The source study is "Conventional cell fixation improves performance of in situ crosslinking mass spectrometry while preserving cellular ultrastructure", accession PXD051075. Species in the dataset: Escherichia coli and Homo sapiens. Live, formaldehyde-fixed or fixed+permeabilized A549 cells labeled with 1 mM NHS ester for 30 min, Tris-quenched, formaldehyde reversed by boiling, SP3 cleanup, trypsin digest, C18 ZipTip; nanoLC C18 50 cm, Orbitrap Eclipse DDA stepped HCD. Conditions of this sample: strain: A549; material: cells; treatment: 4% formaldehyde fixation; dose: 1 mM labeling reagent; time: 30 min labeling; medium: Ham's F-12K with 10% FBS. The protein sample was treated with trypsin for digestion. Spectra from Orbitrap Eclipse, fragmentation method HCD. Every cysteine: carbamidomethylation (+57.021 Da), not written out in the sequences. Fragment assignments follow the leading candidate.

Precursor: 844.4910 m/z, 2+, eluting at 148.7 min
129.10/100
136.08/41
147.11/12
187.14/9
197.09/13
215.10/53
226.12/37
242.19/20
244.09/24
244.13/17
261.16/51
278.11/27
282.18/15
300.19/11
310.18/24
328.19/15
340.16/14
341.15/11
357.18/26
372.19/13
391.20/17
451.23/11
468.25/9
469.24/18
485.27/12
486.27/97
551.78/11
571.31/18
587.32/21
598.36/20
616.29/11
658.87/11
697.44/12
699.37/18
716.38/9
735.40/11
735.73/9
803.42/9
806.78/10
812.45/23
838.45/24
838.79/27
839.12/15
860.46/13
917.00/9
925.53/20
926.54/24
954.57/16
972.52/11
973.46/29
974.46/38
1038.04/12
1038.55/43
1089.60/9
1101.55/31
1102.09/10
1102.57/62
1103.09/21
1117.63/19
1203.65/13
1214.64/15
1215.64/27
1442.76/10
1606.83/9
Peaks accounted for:
697.44	y6
954.57	y9 +GSI
1117.63	y10 +Y
860.46	b9-H2O
136.08	immonium Y
Top hit: GLSSLLYGSIPK(prop)AAVR
Probability correct: 40%
Runners-up: anything else 60%
Measured neutral mass: 1686.967 Da